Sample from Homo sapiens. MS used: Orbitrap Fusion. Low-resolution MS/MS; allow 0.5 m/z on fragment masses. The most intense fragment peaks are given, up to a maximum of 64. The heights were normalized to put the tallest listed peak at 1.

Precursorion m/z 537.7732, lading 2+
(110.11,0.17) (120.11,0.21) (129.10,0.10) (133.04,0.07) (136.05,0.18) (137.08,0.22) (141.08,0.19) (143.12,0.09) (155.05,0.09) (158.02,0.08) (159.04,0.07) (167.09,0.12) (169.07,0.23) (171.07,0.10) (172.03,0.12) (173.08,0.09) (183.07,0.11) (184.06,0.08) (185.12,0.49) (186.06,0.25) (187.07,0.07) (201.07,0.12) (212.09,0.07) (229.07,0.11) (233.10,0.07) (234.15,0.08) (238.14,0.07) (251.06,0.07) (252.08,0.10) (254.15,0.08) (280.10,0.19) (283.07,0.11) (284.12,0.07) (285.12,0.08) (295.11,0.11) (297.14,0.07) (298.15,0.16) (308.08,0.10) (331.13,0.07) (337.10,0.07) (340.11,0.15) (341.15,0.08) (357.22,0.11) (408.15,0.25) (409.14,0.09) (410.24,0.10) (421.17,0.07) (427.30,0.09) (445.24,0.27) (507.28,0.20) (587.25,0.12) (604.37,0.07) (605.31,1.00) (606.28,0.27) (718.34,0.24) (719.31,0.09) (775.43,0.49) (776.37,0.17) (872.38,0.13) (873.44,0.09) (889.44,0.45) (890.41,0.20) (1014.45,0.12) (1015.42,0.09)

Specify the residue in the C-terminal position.
R (arginine).

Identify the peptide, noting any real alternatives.
ANNGIC(+57.02)FLR(+10.01), probability 0.99

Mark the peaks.
F immonium 120.11
a2 158.02
y1-H2O 167.09
b2-NH3 169.07
y1 185.12
b2 186.06
y2-H2O 280.10
b3-NH3 283.07
y2 298.15
b4-NH3 340.11
b4 357.22
y3-H2O 427.30
y3 445.24
y4 605.31
y4 M+1 606.28
y5 718.34
y5 M+1 719.31
y6 775.43
y6 M+1 776.37
b8-H2O or y7-NH3 872.38
y7 889.44

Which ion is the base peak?
m/z 605.31 = y4; the last 4 residues (CFLR), charge 1+.

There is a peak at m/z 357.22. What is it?
Peak at m/z 357.22, assigned b4: the first 4 residues (ANNG), charge 1+.